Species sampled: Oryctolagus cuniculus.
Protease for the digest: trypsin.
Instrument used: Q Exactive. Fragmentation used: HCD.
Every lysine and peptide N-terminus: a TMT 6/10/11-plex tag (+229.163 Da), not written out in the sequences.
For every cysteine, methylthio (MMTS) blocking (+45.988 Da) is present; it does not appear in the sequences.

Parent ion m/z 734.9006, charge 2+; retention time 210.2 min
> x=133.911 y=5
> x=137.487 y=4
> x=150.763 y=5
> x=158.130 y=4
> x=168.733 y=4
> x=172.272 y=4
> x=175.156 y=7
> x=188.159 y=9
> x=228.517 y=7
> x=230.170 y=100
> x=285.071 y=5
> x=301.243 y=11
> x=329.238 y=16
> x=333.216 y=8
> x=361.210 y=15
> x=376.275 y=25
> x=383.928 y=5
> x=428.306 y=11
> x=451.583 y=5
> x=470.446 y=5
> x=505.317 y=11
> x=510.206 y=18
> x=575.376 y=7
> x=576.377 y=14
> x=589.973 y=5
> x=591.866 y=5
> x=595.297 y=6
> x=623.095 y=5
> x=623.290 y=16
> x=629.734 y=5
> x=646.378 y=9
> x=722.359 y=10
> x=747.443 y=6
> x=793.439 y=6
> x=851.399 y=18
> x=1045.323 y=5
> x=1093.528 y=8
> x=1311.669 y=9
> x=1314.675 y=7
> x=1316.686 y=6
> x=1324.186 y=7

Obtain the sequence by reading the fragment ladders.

The precursor has m/z 734.9006 and charge 2+, which gives a neutral mass of 1467.787 Da.

y series, read from the C-terminus, beginning at water plus a proton (19.018):
y1 376.275: +357.257 = K(+229.16)
y2 505.317: +129.042 = E
y4 747.443: +242.126 = possibly E + L/I
Gap from the last y ion to MH+: 721.35 = a gap, not read here

Here is the b series, read from the N-terminus and starting from a proton (1.007):
b1 361.210: +360.203 = M with the terminal +229.16
b2 510.206: +148.996 = C(+45.99)
b3 623.290: +113.084 = L/I
b4 722.359: +99.069 = V
b5 851.399: +129.040 = E
b7 1093.528: +242.129 = possibly E + L/I
How far from the last b ion to MH+ minus water? 357.26 = K(+229.16)

Between the cleavages of b 851.399 and y 505.317, by the precursor mass: 113.09 = L/I

MCLVEIEK, calculated mass 1467.791 Da, is the peptide that was matched. Caveat: nothing in these steps tells L from I.

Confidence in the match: 0.90
Peak identities:
230.170,cleaved tag
333.216,a1
361.210,b1
376.275,y1
505.317,y2
510.206,b2
595.297,a3
623.290,b3
722.359,b4
747.443,y4
851.399,b5
1093.528,b7